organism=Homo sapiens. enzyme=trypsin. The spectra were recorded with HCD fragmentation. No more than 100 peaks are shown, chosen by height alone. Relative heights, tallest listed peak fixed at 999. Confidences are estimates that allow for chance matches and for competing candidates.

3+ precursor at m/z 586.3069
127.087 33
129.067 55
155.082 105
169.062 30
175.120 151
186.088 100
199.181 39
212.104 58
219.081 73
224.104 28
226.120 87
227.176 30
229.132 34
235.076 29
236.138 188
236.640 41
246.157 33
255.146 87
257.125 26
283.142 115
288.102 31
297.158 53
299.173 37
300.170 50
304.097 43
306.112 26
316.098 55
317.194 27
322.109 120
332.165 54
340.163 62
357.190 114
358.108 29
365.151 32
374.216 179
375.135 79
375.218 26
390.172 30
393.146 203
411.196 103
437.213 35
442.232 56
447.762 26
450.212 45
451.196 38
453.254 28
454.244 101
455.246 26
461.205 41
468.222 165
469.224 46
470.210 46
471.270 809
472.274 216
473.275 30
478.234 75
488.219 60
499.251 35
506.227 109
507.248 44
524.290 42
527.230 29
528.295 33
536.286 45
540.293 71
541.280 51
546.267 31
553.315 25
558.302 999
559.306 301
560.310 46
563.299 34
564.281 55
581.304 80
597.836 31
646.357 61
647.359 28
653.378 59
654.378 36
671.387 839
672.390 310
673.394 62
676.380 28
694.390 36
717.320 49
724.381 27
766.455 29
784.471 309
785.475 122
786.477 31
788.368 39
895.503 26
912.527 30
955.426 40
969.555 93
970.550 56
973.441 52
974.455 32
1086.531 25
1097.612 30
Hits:
- SSM[Oxidation]ALGPGAGQLLSPGAAR (firm, 99%)
Calculated mass: 1755.8938 Da
Error: +2.9 ppm
Matched intensity: 83%
Cleavages seen: 16 of 18
Species: Homo sapiens
Stretches of unproven order: S1-M3
Peak identities: 127.087: int GP-28, 129.067: int GA, 155.082: int GP, 175.120: y1, 186.088: int GQ, 199.181: int LL-28, 212.104: int GPG, 219.081: int M[Oxidation]A, 226.120: int PGA, 227.176: int LL, 229.132: y2-17, 235.076: int SM[Oxidation], 236.138: y5^2, 236.640: y5^2 M+1, 246.157: y2, 257.125: int AGQ, 283.142: int GPGA, 288.102: int SM[Oxidation]A-18, 297.158: int PGAA, 299.173: int GQL, 300.170: y3-17, 304.097: b3-18, 306.112: int SM[Oxidation]A, 317.194: y3, 322.109: b3, 332.165: int M[Oxidation]AL, 357.190: y4-17, 365.151: a4, 374.216: y4, 375.135: b4-18, 375.218: y4 M+1, 393.146: b4, 442.232: b5-64, 447.762: y9-18^2, 454.244: y5-17, 455.246: y5-17 M+1, 471.270: y5, 472.274: y5 M+1, 473.275: y5 M+2, 478.234: a5, 488.219: b5-18, 499.251: b6-64, 506.227: b5, 540.293: y6-18, 541.280: y6-17, 558.302: y6, 559.306: y6 M+1, 560.310: y6 M+2, 597.836: y13^2, 653.378: y7-18, 654.378: y7-18 M+1, 671.387: y7, 672.390: y7 M+1, 673.394: y7 M+2, 717.320: b8, 766.455: y8-18, 784.471: y8, 785.475: y8 M+1, 786.477: y8 M+2, 788.368: b9, 895.503: y9-17, 912.527: y9, 955.426: b11-18, 969.555: y10, 973.441: b11, 1086.531: b12, 1097.612: y12